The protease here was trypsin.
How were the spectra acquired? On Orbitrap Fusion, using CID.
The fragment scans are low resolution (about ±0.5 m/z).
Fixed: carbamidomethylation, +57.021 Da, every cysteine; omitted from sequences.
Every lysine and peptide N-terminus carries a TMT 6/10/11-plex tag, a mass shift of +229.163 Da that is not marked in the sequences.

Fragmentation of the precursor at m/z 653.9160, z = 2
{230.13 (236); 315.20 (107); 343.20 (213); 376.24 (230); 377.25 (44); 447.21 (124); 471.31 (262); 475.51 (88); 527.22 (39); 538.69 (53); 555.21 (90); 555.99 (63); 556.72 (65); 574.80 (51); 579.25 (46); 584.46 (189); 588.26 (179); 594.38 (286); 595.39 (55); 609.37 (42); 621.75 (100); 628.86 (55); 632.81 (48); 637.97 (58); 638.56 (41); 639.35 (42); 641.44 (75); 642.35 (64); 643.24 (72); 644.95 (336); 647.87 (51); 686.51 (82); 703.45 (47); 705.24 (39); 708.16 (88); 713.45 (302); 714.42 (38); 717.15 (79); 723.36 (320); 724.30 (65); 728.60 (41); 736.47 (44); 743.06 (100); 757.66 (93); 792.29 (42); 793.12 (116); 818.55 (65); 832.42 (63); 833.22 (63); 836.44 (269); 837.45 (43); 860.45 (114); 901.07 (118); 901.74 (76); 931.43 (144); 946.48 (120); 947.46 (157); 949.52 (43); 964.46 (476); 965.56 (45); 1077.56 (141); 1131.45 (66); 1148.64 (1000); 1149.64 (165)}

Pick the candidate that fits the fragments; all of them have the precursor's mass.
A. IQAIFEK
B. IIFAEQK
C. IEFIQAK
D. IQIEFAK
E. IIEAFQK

Option D: IQIEFAK.

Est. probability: 0.99
Annotation:
315.20	a1
343.20	b1
376.24	y1
377.25	y1 isotope
447.21	y2
471.31	b2
584.46	b3
594.38	y3
595.39	y3 isotope
644.95	precursor-H2O^2+
713.45	b4
714.42	b4 isotope
723.36	y4
724.30	y4 isotope
818.55	y5-H2O
832.42	a5
836.44	y5
837.45	y5 isotope
860.45	b5
931.43	b6
946.48	y6-H2O
947.46	y6-NH3
964.46	y6
965.56	y6 isotope